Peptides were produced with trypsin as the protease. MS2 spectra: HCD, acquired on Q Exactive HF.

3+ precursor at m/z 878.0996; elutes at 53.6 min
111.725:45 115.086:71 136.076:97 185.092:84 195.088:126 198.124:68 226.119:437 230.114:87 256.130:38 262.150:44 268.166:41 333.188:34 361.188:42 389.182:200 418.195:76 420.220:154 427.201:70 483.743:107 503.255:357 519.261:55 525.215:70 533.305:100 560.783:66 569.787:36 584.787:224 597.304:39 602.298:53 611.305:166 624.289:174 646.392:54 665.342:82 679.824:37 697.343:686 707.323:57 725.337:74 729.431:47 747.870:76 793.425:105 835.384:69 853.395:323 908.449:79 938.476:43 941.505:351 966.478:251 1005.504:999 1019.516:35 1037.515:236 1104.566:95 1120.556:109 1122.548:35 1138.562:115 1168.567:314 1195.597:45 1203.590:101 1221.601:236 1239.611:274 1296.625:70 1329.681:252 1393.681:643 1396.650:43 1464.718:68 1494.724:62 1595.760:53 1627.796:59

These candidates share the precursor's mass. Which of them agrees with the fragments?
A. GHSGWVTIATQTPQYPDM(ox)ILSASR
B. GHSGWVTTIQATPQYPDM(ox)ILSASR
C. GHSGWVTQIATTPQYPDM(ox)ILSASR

GHSGWVTQIATTPQYPDM(ox)ILSASR, candidate C. The number of matched b and y ions is 25 for A, 25 for B and 32 for C.

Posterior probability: 99%
Assigned peaks: immonium Y (136.076), b2+ (195.088), int(PQ-CO) (198.124), int(PQ) (226.119), int(TQ) (230.114), y2+ (262.150), y3+ (333.188), int(PQY) (389.182), b8-H2O++ (418.195), y4+ (420.220), b8++ (427.201), b9++ (483.743), y9++ (503.255), b10++ (519.261), b5+ (525.215), y5+ (533.305), b11-H2O++ (560.783), b11++ (569.787), y10++ (584.787), b12-H2O++ (611.305), b6+ (624.289), y6+ (646.392), y12-CH4SO++ (665.342), y12++ (697.343), b7-H2O+ (707.323), b7+ (725.337), y7-CH4SO+ (729.431), y13++ (747.870), y7+ (793.425), b8-H2O+ (835.384), b8+ (853.395), y8+ (908.449), y9-CH4SO+ (941.505), b9+ (966.478), y9+ (1005.504), b10+ (1037.515), y10-CH4SO+ (1104.566), b11-H2O+ (1120.556), b11+ (1138.562), y10+ (1168.567), b12-H2O+ (1221.601), b12+ (1239.611), y11+ (1296.625), y12-CH4SO+ (1329.681), y12+ (1393.681), b14+ (1464.718), y13+ (1494.724), y14+ (1595.760), b15+ (1627.796)